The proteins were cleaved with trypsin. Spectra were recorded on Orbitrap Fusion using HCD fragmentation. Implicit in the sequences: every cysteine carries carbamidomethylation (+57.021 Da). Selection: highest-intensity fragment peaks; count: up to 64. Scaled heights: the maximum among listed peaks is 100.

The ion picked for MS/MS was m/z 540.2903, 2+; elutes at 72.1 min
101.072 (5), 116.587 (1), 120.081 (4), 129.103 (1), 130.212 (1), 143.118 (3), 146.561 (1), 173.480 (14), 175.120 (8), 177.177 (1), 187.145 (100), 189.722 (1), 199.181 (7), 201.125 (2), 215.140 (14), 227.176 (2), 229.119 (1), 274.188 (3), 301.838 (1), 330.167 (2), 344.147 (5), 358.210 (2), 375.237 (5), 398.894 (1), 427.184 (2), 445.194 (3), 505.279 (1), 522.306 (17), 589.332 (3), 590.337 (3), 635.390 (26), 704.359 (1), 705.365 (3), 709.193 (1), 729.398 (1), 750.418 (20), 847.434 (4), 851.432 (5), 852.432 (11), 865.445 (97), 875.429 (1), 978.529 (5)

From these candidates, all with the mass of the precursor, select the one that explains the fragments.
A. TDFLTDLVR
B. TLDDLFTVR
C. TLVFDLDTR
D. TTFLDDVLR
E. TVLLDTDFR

B = TLDDLFTVR. Matched b and y ion counts: 3 for A, 11 for B, 4 for C, 2 for D and 3 for E.

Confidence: 99%
Annotated peaks: [(187.145, "a2"), (865.445, "y7"), (635.390, "y5"), (750.418, "y6"), (522.306, "y4"), (215.140, "b2"), (175.120, "y1"), (978.529, "y8"), (344.147, "int(LDD)"), (375.237, "y3"), (120.081, "imm F"), (847.434, "y7-H2O"), (445.194, "b4"), (274.188, "y2"), (330.167, "b3"), (427.184, "b4-H2O"), (358.210, "y3-NH3"), (201.125, "int(TV)"), (229.119, "int(LD)"), (505.279, "y4-NH3")]